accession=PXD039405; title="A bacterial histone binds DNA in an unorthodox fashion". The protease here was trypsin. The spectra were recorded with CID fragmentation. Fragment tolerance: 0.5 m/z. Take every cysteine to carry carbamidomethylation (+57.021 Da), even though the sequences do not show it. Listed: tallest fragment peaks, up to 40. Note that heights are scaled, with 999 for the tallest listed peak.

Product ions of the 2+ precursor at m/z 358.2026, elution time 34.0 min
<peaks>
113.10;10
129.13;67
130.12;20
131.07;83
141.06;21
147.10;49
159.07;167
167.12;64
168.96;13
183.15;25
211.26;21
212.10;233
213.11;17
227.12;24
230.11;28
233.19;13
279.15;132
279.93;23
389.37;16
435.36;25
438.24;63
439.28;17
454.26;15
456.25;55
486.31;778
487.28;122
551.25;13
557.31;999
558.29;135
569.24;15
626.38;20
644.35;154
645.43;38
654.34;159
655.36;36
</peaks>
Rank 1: ASAPELK, almost certain
Modifications: none
Chemical formula: C31H54N8O11
Precursor error: -0.8 ppm
Matched intensity: 87%
Cleavages seen: 5 of 6
Taxon: Bdellovibrio bacteriovorus
What each peak is: 129.13 y1-H2O+, 131.07 a2+, 141.06 b2-H2O+, 147.10 y1+, 159.07 b2+, 212.10 b3-H2O+, 230.11 b3+, 279.15 y5++, 438.24 b5-H2O+, 439.28 b5-H2O+ iso1, 456.25 b5+, 486.31 y4+, 487.28 y4+ iso1, 551.25 b6-H2O+, 557.31 y5+, 558.29 y5+ iso1, 626.38 y6-H2O+, 644.35 y6+, 645.43 y6+ iso1